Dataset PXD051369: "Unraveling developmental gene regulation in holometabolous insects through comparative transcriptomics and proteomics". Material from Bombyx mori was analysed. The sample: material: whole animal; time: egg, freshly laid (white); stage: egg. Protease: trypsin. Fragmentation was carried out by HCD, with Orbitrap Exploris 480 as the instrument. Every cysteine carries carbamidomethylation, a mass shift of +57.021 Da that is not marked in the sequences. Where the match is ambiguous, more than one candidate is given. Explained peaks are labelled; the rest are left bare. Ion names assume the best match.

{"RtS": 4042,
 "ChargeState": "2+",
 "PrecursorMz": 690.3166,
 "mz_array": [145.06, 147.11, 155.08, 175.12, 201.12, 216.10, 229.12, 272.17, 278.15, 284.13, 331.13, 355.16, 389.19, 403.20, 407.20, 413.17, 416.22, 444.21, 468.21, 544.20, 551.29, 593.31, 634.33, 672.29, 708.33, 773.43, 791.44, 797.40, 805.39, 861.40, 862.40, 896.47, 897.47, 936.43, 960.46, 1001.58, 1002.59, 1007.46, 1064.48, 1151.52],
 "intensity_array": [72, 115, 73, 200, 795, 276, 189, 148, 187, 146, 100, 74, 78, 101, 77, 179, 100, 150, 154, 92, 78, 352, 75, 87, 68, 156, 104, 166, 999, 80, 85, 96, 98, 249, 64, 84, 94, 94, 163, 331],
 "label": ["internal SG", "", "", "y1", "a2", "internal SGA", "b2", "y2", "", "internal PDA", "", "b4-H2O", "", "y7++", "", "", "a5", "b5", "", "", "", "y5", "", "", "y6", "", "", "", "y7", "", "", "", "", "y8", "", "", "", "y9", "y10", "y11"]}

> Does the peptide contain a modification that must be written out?
No, nothing to report.

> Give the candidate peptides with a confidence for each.
DISGAMPDAYSPR, almost certain